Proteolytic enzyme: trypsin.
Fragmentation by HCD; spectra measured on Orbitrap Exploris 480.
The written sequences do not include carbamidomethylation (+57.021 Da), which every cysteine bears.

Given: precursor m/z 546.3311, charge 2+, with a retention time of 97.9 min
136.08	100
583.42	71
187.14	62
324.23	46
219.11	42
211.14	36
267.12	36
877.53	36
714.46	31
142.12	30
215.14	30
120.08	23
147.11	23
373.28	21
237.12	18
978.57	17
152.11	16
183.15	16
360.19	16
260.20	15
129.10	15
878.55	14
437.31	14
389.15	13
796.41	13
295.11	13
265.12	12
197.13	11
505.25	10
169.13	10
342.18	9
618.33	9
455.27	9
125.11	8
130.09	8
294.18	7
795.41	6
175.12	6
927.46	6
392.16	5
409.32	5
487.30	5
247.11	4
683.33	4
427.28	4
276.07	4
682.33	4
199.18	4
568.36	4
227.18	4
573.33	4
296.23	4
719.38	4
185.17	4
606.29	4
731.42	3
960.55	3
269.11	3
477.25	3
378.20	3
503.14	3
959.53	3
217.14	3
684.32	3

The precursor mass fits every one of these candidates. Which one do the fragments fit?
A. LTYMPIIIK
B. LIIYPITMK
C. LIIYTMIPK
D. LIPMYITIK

Final answer: A, LTYMPIIIK.

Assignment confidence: very high, 99%
Peak assignments: 129.10 (y1-H2O), 130.09 (y1-NH3), 136.08 (imm(Y)), 147.11 (y1), 183.15 (PI-CO internal), 187.14 (a2), 197.13 (b2-H2O), 199.18 (II-CO internal), 211.14 (PI internal), 215.14 (b2), 227.18 (II internal), 237.12 (TY-CO internal), 247.11 (TY-H2O internal), 260.20 (y2), 265.12 (TY internal), 267.12 (YM-CO internal), 295.11 (YM internal), 324.23 (PII internal), 342.18 (MPI internal), 360.19 (b3-H2O), 373.28 (y3), 378.20 (b3), 392.16 (YMP internal), 437.31 (PIII internal), 455.27 (MPII internal), 505.25 (YMPI internal), 583.42 (y5), 714.46 (y6), 719.38 (b6), 877.53 (y7), 978.57 (y8)